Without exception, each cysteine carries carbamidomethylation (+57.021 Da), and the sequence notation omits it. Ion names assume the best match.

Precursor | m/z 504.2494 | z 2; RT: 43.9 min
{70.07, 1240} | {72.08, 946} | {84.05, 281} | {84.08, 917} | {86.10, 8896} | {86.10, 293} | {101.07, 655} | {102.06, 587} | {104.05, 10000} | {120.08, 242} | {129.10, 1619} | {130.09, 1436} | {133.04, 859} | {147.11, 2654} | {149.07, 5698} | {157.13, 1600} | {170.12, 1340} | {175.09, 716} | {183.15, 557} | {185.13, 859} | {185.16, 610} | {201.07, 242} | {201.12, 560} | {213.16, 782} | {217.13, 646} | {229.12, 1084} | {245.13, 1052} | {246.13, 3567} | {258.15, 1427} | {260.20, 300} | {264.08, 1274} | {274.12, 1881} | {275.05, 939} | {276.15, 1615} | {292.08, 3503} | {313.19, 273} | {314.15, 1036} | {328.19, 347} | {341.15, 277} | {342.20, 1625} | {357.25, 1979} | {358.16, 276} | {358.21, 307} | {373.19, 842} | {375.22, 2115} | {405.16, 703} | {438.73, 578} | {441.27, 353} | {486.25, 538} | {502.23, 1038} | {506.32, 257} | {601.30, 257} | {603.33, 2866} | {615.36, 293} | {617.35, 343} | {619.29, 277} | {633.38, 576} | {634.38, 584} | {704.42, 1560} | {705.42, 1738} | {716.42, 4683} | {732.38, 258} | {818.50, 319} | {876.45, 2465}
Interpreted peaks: 147.11 is y1; 276.15 is y2; 375.22 is y3; 603.33 is y5; 716.42 is y6; 876.45 is y7; 438.73 is y7 2+; 292.08 is b2; 405.16 is b3; 129.10 is y1-H2O; 130.09 is y1-NH3; 258.15 is y2-H2O; 264.08 is a2; 185.16 is int LV-CO; 201.12 is int VE-CO; 213.16 is int LV; 229.12 is int VE; 246.13 is int CL-CO; 274.12 is int CL; 328.19 is int VEV; 342.20 is int LVE; 358.16 is int EVE; 373.19 is int CLV; 441.27 is int LVEV; 502.23 is int CLVE; 72.08 is imm. V; 84.05 is imm. E-H2O; 84.08 is imm. K-NH3; 86.10 is imm. L/I; 102.06 is imm. E; 104.05 is imm. M; 133.04 is imm. C(cam)
Best match: MCLVEVEK
Confidence: very high
Monoisotopic mass: 1006.4827 Da
Error: +1.5 ppm
Backbone bonds with an ion: 6 of 7
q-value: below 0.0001
Observed mass: 1006.484 Da

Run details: Sample: Drosophila melanogaster. Sample conditions: material: flight muscle. The digesting enzyme was trypsin. The fragmentation method was HCD, and the measurements were made on Q Exactive HF.